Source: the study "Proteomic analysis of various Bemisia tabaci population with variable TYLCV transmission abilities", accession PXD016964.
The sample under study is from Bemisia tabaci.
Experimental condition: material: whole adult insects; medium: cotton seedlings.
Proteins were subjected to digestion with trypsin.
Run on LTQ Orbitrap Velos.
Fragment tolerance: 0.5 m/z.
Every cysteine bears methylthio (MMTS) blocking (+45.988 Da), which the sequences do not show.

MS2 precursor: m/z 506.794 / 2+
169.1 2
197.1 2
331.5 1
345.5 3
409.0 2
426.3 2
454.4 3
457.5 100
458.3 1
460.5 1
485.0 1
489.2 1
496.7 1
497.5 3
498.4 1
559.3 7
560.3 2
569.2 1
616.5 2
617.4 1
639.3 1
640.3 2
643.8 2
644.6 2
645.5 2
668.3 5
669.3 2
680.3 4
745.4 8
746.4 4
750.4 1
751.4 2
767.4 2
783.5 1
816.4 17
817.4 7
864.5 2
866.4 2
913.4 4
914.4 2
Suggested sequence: VPAWVDVVK (confident)
Elemental formula: C49H77N11O12 | Share of listed intensity explained: 81% | Bonds covered: 7 of 8 | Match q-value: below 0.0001 | Source protein: Ribosomal protein S19 (BEMITA_LOCUS3820, A0A9P0EYL9) | Protein positions: 31-39 | Protein's organism: Bemisia tabaci | Observed mass: 1011.573 Da
Marked peaks: a2 (169.1) | b2 (197.1) | y7^2 (409.0) | b4 (454.4) | y8^2 (457.5) | y5 (559.3) | y5 13C (560.3) | b6 (668.3) | b6 13C (669.3) | y6 (745.4) | y6 13C (746.4) | b7 (767.4) | y7 (816.4) | y7 13C (817.4) | b8 (866.4) | y8 (913.4) | y8 13C (914.4)